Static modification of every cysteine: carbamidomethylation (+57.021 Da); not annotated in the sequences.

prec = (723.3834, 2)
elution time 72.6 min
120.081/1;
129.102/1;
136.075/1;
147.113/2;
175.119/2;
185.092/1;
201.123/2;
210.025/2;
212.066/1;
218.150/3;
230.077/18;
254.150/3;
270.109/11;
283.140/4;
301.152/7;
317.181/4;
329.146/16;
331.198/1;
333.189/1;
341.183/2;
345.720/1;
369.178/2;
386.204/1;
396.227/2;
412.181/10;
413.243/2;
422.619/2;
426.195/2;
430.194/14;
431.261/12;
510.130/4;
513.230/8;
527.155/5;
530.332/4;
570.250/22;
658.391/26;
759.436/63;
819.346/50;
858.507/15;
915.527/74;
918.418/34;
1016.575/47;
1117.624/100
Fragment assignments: y12 (1117.624) | y10 (915.527) | y8 (759.436) | y11 (1016.575) | y7 (658.391) | b6-H2O (570.250) | b2 (230.077) | b3 (329.146) | y9 (858.507) | b4 (430.194) | y4 (431.261) | b4-H2O (412.181) | b5-H2O (513.230) | a3 (301.152) | y5 (530.332) | y2 (218.150) | y2-NH3 (201.123) | y1 (147.113) | y1-H2O (129.102) | b2-H2O (212.066)
Suggested sequence: [+43.0058]-DAVTTGVTGAVNVAK
Match confidence: 80%
Neutral mass: 1444.752 Da

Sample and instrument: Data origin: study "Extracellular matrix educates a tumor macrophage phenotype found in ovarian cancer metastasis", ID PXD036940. Sample from Homo sapiens. The sample: clinical group: ovarian cancer metastasis; extract: ECM enrichment, urea solubilization, trypsin digest. The peptides come from proteins digested with trypsin. Source instrument: Q Exactive.